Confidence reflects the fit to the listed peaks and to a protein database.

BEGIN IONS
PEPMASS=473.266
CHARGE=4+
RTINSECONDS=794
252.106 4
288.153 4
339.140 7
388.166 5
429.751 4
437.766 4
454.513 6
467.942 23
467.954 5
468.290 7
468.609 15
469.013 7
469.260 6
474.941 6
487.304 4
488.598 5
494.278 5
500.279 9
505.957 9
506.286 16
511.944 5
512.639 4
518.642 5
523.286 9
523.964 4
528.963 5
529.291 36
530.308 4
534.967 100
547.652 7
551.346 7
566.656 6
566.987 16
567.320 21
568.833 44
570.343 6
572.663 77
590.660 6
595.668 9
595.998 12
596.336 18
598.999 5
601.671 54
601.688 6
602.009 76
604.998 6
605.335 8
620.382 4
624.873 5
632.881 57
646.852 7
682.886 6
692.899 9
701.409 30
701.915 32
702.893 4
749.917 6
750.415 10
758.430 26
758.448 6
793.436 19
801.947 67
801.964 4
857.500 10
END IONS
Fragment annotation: 437.766 (y7^2+) | 487.304 (y8^2+) | 568.833 (y9^2+) | 632.881 (y10^2+) | 701.409 (y11^2+) | 467.942 (y11^3+) | 758.430 (y12^2+) | 505.957 (y12^3+) | 801.947 (y13^2+) | 534.967 (y13^3+) | 572.663 (y14^3+) | 429.751 (y14^4+) | 601.671 (y15^3+) | 288.153 (b3) | 857.500 (y7-17) | 692.899 (y11-17^2+) | 749.917 (y12-17^2+) | 793.436 (y13-17^2+) | 469.013 (precursor-17^4+) | 339.140 (SNH internal) | 469.260 (precursor-17^4+ isotope) | 602.009 (y15^3+ isotope) | 701.915 (y11^2+ isotope) | 750.415 (y12-17^2+ isotope)
Call: SSLSNHKYVPRRAVLY, probability 99%
Modified residues: none
Intensity explained: 68%
Bond coverage: 9 of 15
From protein: Citramalyl-CoA lyase, mitochondrial (Clybl, Q8R4N0)
Protein positions: 33-48

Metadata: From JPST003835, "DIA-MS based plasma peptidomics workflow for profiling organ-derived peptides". Species sampled: Mus musculus. The sample: material: kidney; extract: endogenous peptide extract. The analysis was done without digesting the sample with a protease. Acquired on timsTOF HT.